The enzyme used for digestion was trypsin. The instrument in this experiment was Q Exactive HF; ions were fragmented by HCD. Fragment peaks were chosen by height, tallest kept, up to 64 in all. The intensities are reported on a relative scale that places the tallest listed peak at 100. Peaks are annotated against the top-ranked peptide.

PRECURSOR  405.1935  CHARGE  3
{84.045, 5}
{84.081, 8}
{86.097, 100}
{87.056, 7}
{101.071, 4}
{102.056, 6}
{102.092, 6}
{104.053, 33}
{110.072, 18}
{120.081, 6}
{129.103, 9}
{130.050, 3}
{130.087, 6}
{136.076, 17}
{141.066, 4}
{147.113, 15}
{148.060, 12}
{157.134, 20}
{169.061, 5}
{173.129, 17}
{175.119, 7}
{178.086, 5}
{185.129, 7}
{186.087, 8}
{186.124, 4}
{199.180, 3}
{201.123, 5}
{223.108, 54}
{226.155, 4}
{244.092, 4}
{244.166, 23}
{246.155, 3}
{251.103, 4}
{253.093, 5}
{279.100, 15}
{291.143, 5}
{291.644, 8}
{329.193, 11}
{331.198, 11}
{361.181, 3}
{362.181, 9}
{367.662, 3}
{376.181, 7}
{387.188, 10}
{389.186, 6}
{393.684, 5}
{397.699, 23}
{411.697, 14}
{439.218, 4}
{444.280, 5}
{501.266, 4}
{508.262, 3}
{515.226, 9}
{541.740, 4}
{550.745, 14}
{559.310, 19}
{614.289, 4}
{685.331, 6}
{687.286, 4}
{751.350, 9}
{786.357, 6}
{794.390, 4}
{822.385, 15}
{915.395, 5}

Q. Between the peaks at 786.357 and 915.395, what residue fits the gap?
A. The interval measures 129.038 and matches glutamate (E), residue mass 129.043.

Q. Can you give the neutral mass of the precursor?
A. The neutral mass is 1212.559 Da, from (m/z − 1.00728) × 3.

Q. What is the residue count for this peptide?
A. Length: 10 residues.

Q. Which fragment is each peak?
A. y1 = 148.060 | y2 = 279.100 | y5 = 687.286 | y6 = 786.357 | y6²⁺ = 393.684 | y7 = 915.395 | y8²⁺ = 515.226 | y9²⁺ = 550.745 | b2 = 185.129 | y1-H2O = 130.050 | y9-H2O²⁺ = 541.740 | a2 = 157.134 | internal-VRDH = 508.262 | Imm-E-H2O = 84.045 | Imm-L/I = 86.097 | Imm-N = 87.056 | Imm-E = 102.056 | Imm-M = 104.053 | Imm-H = 110.072

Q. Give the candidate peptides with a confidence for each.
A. LANEVRDHME - secure

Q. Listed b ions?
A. b2.